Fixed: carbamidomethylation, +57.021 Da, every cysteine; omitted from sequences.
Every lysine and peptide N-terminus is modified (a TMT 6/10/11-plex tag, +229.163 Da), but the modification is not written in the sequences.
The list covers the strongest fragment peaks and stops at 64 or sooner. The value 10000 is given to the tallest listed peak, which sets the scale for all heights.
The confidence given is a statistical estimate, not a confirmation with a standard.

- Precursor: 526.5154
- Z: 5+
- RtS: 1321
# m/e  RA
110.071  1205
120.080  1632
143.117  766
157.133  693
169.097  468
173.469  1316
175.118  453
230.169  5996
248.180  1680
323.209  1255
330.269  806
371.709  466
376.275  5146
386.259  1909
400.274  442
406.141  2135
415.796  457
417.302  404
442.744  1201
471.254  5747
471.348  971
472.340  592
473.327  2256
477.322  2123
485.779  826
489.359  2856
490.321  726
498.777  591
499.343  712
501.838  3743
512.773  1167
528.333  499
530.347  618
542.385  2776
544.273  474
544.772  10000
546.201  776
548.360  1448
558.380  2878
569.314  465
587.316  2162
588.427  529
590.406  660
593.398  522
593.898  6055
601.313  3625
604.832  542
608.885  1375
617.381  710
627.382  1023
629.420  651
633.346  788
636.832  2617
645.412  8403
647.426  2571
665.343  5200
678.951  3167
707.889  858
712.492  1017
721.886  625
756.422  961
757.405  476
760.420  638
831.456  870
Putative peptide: FIHEQGM[+15.9949]LAGIAIKPATK - very strong
Modifications: oxidation on M7 | Mass error: -1.3 ppm | Cleavages seen: 16 of 17 | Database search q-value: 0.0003 | Species: Chaetomium thermophilum | Measured neutral mass: 2627.541 Da | Order not shown by the fragments: F1-I2
Annotated peaks:
* 110.07 = immonium H
* 120.08 = immonium F
* 169.10 = internal PA
* 230.17 = tag ion
* 323.21 = y4++
* 376.28 = y1+
* 442.74 = b5++
* 471.25 = b6++
* 471.35 = internal IK
* 477.32 = y2+
* 490.32 = b2+
* 501.84 = y5++
* 530.35 = y3-H2O+
* 542.39 = internal AIK
* 544.77 = b7++
* 548.36 = y3+
* 558.38 = y6++
* 593.90 = y7++
* 601.31 = b8++
* 627.38 = b3+
* 636.83 = b9++
* 645.41 = y4+
* 665.34 = b10++
* 678.95 = y9++
* 721.89 = b11++
* 756.42 = b4+
* 757.41 = b12++

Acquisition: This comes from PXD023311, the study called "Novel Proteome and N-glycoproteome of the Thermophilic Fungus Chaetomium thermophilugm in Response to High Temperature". Source species: Thermochaetoides thermophila. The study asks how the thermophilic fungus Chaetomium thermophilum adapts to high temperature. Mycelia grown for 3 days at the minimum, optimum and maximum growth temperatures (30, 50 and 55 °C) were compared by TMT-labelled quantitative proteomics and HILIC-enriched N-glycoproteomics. Experimental condition: strain: CGMCC 3.17990; material: mycelium; medium: CCM medium; time: 3 days growth; temperature: 30, 50 and 55 °C mixed in one TMT set; fraction: 7. The protease used was trypsin. How were the spectra acquired? On Q Exactive Plus, using HCD.